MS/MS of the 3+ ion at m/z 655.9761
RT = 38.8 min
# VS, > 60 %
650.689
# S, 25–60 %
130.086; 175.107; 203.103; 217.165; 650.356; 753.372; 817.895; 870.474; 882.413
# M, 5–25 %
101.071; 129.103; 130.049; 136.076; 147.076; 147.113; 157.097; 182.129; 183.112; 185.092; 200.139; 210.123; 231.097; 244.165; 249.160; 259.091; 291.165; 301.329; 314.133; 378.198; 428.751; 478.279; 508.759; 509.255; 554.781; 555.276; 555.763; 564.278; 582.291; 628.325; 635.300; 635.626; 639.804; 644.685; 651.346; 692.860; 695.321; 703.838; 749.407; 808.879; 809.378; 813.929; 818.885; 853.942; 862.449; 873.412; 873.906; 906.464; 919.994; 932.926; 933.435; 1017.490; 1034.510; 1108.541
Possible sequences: {"TTEEVQDTDRQVWSGSK": "high"}
Modified residues: none
Calculated monoisotopic mass: 1964.9076 Da
Mass error: -0.6 ppm
Matched intensity: 40%
Source protein: Protein OS-9 (Os9, Q8K2C7)
Taxon: Mus musculus
Residues whose order the peaks leave open: T8-V12, G15-S16
Matched peaks: 147.113 (y1), 291.165 (y3), 378.198 (y4), 564.278 (y5), 582.291 (y10^2+), 639.804 (y11^2+), 703.838 (y12^2+), 753.372 (y13^2+), 817.895 (y14^2+), 882.413 (y15^2+), 932.926 (y16^2+), 203.103 (b2), 129.103 (y1-H2O), 130.086 (y1-NH3), 695.321 (y12-NH3^2+), 808.879 (y14-H2O^2+), 809.378 (y14-NH3^2+), 873.412 (y15-H2O^2+), 873.906 (y15-NH3^2+), 185.092 (b2-H2O), 314.133 (b3-H2O), 175.107 (a2), 101.071 (imm(Q)), 933.435 (y16^2+ M+1)

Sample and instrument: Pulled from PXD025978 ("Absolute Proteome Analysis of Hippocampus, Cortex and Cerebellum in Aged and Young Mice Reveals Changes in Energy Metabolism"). Material from Mus musculus was analysed. Sample conditions: strain: C57BL/10J; extract: SDS lysate, MED FASP LysC and trypsin digest. Digestion enzyme: trypsin. Recorded with HCD fragmentation (instrument: Q Exactive HF).